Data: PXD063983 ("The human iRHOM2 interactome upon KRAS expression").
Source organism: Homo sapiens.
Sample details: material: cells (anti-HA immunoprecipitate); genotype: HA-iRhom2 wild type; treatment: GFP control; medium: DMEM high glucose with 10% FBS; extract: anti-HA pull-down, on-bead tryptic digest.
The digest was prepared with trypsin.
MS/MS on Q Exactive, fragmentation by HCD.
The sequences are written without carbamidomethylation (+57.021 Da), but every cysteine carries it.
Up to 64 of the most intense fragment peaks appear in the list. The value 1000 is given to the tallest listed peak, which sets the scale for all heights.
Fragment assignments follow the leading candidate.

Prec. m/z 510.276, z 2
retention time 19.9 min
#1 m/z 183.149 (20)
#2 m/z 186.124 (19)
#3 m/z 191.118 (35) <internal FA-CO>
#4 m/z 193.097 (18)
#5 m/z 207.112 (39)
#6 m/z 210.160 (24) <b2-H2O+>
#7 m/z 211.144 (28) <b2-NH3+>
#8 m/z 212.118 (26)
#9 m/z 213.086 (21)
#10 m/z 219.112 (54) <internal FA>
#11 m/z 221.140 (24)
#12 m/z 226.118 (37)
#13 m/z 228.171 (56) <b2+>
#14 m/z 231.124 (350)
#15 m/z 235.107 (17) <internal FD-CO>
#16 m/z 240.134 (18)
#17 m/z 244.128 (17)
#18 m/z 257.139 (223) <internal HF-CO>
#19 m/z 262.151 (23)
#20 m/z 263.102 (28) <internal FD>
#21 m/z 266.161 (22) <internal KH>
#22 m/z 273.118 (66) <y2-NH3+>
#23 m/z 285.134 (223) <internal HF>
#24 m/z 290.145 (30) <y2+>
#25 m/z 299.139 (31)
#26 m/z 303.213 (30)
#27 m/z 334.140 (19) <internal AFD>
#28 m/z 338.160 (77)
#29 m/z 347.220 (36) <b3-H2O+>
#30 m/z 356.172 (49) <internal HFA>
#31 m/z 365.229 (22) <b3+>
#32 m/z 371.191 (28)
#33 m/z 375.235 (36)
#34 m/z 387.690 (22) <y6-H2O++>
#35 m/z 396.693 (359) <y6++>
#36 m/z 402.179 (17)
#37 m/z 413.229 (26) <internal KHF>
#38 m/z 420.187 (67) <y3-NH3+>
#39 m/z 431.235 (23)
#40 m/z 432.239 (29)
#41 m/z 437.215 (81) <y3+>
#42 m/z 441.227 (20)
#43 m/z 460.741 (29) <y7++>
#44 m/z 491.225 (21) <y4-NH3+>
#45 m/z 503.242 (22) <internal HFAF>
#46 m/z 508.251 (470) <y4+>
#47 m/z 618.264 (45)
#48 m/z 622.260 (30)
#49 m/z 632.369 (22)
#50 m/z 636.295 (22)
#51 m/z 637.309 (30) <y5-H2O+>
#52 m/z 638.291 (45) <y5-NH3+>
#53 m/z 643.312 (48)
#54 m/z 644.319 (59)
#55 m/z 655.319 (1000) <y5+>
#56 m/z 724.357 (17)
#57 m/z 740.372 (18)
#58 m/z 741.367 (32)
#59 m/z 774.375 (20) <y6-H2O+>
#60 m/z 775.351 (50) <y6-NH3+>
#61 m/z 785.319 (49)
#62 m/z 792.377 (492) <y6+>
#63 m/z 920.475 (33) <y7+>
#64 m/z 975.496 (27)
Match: VKHFAFDR
Match confidence: 99%
Lower-ranked matches: n/a
Mods: none
Molecular formula: C48H70N14O11
Calculated monoisotopic mass: 1018.5348 Da
Intensity explained: 74%
Cleavages seen: 6 of 7
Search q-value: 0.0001
Protein match: Inactive rhomboid protein 2 (RHBDF2, Q6PJF5)
Position in protein: 357-364
Organism: Homo sapiens
Neutral mass: 1018.537 Da